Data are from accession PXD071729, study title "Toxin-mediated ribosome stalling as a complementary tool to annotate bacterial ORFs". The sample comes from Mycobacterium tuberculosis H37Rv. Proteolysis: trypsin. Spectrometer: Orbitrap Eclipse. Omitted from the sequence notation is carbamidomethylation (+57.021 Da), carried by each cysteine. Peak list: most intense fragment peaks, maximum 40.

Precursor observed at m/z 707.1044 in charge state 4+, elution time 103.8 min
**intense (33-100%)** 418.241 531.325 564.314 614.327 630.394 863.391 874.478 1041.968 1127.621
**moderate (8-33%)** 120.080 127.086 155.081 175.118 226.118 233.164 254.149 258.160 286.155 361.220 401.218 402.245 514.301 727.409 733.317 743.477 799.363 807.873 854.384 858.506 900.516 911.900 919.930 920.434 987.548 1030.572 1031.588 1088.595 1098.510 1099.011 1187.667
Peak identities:
m/z 175.118: y(1)
m/z 361.220: y(3)
m/z 418.241: y(4)
m/z 531.325: y(5)
m/z 630.394: y(6)
m/z 743.477: y(7)
m/z 858.506: y(8)
m/z 987.548: y(9)
m/z 799.363: b(15)^2
m/z 863.391: b(16)^2
m/z 919.930: b(17)^2
m/z 1041.968: b(19)^2
m/z 1098.510: b(20)^2
m/z 401.218: y(4)-NH3
m/z 514.301: y(5)-NH3
m/z 854.384: b(16)-H2O^2
m/z 233.164: a(2)
m/z 127.086: int. GP-CO
m/z 155.081: int. GP
m/z 120.080: imm(F)
m/z 920.434: b(17)^2 iso1
m/z 1099.011: b(20)^2 iso1
Proposed peptide: IFGPGGHKLDDDTEDQIEDLVLGVSR (high)
Elemental formula: C122H193N33O44; Monoisotopic mass: 2824.3879 Da; Precursor error: +0.2 ppm; Protein match: Phosphoglucosamine mutase (glmM, P9WN41); Location: 113-138; Organism: Mycobacterium tuberculosis; Precursor neutral mass: 2824.388 Da
Further peaks fit a co-eluting peptide: VWPGVFLPDGGIR (2+), giving b(2) 286.155, y(4) 402.245, y(6) 614.327, y(7) 727.409, y(8) 874.478, y(10) 1030.572, y(11) 1127.621